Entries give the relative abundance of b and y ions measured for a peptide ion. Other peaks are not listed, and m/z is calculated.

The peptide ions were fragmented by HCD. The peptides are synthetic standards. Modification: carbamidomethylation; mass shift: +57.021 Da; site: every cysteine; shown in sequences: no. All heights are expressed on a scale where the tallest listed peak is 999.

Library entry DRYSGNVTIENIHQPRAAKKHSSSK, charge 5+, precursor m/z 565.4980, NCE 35
> 147.113 : 180 "y1+"
> 234.145 : 40 "y2+"
> 272.135 : 40 "b2+"
> 273.138 : 40 "y5++"
> 321.177 : 70 "y3+"
> 347.151 : 40 "b6++"
> 396.685 : 30 "b7++"
> 408.209 : 180 "y4+"
> 435.199 : 30 "b3+"
> 442.253 : 60 "y12+++"
> 447.209 : 100 "b8++"
> 487.939 : 150 "y13+++"
> 522.231 : 70 "b4+"
> 525.634 : 70 "y14+++"
> 545.268 : 130 "y5+"
> 563.648 : 130 "y15+++"
> 579.252 : 250 "b5+"
> 598.847 : 230 "y11++"
> 606.662 : 270 "y16+++"
> 644.357 : 210 "y17+++"
> 662.876 : 220 "y12++"
> 673.363 : 60 "y6+"
> 678.040 : 160 "y18+++"
> 693.295 : 999 "b6+"
> 731.405 : 539 "y13++"
> 787.947 : 90 "y14++"
> 792.363 : 250 "b7+"
> 844.969 : 210 "y15++"
> 893.411 : 110 "b8+"
> 909.490 : 300 "y16++"
> 966.032 : 40 "y17++"
> 1196.686 : 40 "y11+"

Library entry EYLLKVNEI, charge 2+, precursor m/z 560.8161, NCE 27
> 132.102 : 592 "y1+"
> 261.145 : 55 "y2+"
> 293.113 : 500 "b2+"
> 375.187 : 74 "y3+"
> 406.197 : 185 "b3+"
> 414.763 : 55 "y7++"
> 474.256 : 74 "y4+"
> 495.269 : 37 "b8++"
> 602.351 : 906 "y5+"
> 715.435 : 999 "y6+"
> 746.445 : 55 "b6+"
> 828.519 : 870 "y7+"
> 860.488 : 74 "b7+"
> 989.530 : 185 "b8+"

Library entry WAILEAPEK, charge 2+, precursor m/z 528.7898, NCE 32
> 147.113 : 90 "y1+"
> 258.124 : 779 "b2+"
> 276.155 : 40 "y2+"
> 371.208 : 120 "b3+"
> 373.208 : 999 "y3+"
> 444.245 : 500 "y4+"
> 573.288 : 300 "y5+"
> 686.372 : 699 "y6+"
> 781.424 : 10 "b7+"
> 799.456 : 859 "y7+"
> 870.493 : 579 "y8+"